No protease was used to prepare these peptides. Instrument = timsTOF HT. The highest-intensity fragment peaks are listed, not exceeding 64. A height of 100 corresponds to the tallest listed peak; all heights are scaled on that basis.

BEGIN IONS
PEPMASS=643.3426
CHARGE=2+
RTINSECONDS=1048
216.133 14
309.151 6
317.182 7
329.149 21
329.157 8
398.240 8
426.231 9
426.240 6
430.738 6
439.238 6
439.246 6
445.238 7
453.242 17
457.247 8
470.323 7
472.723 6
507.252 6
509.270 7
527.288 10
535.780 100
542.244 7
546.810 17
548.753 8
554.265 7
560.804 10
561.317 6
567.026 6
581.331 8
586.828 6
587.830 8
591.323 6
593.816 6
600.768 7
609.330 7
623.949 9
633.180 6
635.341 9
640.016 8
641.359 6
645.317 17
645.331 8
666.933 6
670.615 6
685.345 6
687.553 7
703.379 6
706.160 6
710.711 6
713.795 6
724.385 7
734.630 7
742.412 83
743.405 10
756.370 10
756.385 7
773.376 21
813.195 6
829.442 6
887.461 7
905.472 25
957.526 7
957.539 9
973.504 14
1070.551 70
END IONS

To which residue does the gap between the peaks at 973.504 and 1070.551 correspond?
Taking the difference yields 97.047, in agreement with proline (P), residue mass 97.053.

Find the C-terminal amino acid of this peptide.
Phenylalanine (F).

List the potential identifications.
SKPSLQTSKYF
P(correct): 0.99

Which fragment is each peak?
216.133 → b2
317.182 → int TSK
329.149 → y2
426.231 → int PSLQ
445.238 → int QTSK
457.247 → y3
535.780 → y9++
560.804 → b10++
591.323 → y10-NH3++
641.359 → b6
645.317 → y5
724.385 → b7-H2O
742.412 → b7
756.370 → y6-NH3
773.376 → y6
829.442 → b8
957.539 → b9
973.504 → y8
1070.551 → y9

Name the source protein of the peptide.
Serine/threonine-protein kinase LMTK2 (Lmtk2, Q3TYD6), residues 1407 to 1417.

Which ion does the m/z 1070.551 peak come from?
m/z 1070.551 is assigned as y9, that is, the last 9 residues (PSLQTSKYF), charge 1+.

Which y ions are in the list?
y2, y3, y5, y6, y8 and y9.